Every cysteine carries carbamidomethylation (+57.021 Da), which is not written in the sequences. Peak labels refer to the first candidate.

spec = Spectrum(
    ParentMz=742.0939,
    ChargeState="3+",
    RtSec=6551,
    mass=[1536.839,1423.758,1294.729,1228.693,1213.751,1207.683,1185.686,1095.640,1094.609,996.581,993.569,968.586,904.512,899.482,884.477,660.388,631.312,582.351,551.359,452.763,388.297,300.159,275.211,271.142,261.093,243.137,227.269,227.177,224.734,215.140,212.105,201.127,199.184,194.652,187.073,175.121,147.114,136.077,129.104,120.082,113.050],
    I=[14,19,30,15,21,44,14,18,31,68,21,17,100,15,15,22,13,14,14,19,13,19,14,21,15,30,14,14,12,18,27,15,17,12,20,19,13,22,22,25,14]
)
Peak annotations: 175.121 y1, 660.388 y5, 904.512 y7, 452.763 y7^2, 1228.693 y10, 243.137 b2, 996.581 b8, 1207.683 b10, 215.140 a2, 968.586 a8, 199.184 internal LI-CO, 212.105 internal PN, 227.177 internal LI, 120.082 imm. F
Candidates, best first: {"LQ[+0.9840]ELRELIPNIPFQMLLR": 0.85}
Monoisotopic mass: 2223.2449 Da
Mass error: +6.7 ppm
Protein match: Pyruvate carboxylase, mitochondrial (PC, P11498)
Protein positions: 627-644
Stretches of unproven order: L1-Q2, E3-I8, P9-N10, P12-F13, Q14-L17

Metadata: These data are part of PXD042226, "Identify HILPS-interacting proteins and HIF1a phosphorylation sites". Species of origin: Homo sapiens. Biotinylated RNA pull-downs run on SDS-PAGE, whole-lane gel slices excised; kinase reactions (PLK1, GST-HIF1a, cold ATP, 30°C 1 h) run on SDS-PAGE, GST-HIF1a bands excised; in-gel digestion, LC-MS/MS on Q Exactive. Sample details: material: RNA pull-down eluate; treatment: bait: biotinylated antisense HILPS RNA (control). Digestion: trypsin. The instrument in this experiment was Q Exactive; ions were fragmented by HCD.